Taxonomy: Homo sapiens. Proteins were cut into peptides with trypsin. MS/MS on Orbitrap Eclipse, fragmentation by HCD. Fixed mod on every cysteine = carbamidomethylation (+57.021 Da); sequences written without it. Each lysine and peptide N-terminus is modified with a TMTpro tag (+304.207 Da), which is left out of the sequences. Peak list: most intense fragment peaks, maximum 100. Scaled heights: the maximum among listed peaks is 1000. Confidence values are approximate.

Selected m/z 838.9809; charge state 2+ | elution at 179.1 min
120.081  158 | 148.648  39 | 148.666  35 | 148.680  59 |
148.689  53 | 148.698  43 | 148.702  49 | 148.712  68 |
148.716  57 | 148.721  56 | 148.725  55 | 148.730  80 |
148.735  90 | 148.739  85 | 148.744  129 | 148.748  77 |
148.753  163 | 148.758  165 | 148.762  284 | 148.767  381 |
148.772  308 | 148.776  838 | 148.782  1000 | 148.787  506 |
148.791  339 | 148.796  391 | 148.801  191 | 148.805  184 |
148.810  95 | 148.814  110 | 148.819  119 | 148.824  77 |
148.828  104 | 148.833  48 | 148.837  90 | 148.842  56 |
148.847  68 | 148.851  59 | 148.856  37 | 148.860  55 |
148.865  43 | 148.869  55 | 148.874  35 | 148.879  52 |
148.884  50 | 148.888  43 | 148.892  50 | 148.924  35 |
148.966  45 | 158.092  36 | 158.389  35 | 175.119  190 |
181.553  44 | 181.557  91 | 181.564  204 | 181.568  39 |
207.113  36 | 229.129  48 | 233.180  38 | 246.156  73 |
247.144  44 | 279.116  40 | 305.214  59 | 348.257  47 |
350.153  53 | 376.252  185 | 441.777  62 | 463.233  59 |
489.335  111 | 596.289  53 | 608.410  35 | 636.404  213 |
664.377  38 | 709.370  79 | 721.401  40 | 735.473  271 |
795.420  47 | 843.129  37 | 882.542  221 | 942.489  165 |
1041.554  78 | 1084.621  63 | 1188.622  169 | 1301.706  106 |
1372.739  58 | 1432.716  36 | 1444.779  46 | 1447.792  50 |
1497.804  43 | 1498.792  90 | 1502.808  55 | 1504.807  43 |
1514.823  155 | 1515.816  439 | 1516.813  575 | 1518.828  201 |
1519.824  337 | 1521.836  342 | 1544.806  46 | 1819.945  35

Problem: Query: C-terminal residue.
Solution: Arginine (R).

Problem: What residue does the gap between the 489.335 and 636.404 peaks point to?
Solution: The step is 147.069; phenylalanine (F) has residue mass 147.068 and matches it.

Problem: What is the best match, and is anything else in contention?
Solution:
1. ALFVFMALSFAR 0.99

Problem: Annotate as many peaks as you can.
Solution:
  120.081 immonium F
  158.092 y1-NH3
  175.119 y1
  229.129 y2-NH3
  246.156 y2
  305.214 cleaved tag
  348.257 a1
  376.252 b1
  463.233 y4-NH3
  489.335 b2
  608.410 a3
  636.404 b3
  664.377 y6
  735.473 b4
  795.420 y7
  882.542 b5
  942.489 y8
  1041.554 y9
  1084.621 b7
  1188.622 y10
  1301.706 y11

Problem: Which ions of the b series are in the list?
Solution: b1, b2, b3, b4, b5 and b7.

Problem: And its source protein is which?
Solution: Nck-associated protein 1 (NCKAP1, Q9Y2A7), residues 368 to 379.

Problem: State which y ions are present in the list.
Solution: y1, y2, y6, y7, y8, y9, y10 and y11.

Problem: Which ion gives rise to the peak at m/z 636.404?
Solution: At m/z 636.404 the ion is b3, which denotes the first 3 residues (ALF), charge 1+.